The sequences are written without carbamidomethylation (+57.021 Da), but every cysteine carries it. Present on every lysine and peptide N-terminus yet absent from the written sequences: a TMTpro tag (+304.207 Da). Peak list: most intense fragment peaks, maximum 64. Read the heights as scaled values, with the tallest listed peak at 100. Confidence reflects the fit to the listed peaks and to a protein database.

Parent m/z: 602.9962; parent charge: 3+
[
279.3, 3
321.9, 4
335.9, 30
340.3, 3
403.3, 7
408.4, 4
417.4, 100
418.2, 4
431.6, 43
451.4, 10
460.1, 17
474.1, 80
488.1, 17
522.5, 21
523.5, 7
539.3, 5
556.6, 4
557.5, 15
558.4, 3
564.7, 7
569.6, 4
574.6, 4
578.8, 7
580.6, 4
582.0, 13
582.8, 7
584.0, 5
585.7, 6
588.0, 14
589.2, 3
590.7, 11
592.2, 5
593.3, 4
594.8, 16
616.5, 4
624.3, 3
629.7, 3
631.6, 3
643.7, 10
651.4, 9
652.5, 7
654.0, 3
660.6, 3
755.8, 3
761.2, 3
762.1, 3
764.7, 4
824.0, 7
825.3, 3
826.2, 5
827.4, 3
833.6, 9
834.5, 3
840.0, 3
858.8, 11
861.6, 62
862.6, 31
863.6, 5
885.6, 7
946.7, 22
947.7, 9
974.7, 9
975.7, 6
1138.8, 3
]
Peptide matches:
1. DHLYLPLEPSYR, probability 99%
Mass error: +1.7 ppm
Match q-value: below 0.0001
Protein: Nuclear factor of activated T-cells, cytoplasmic 3 (NFATC3, Q12968)
Residues whose order the peaks leave open: D1-H2, P9-R12
Fragment assignments: 279.3: b2 2+, 335.9: b3 2+, 417.4: b4 2+, 431.6: y7 2+, 474.1: b5 2+, 488.1: y8 2+, 522.5: y4 or b6 2+, 557.5: b2, 558.4: b2 13C, 569.6: y9 2+, 643.7: b8 2+, 651.4: y5, 764.7: y6, 833.6: b4, 834.5: b4 13C, 861.6: y7, 862.6: y7 13C, 946.7: b5, 947.7: b5 13C, 974.7: y8, 975.7: y8 13C, 1138.8: b7-H2O

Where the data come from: The material is from Homo sapiens. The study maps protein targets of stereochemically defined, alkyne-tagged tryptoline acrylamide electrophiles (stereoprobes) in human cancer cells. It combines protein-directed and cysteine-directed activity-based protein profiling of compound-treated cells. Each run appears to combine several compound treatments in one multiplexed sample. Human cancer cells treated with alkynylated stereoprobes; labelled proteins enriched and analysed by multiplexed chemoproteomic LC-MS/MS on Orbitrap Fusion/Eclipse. Conditions of this sample: strain: Ramos; material: cells. Peptides were produced with trypsin as the protease. Method used for fragmentation: CID. Fragment tolerance: 0.5 m/z.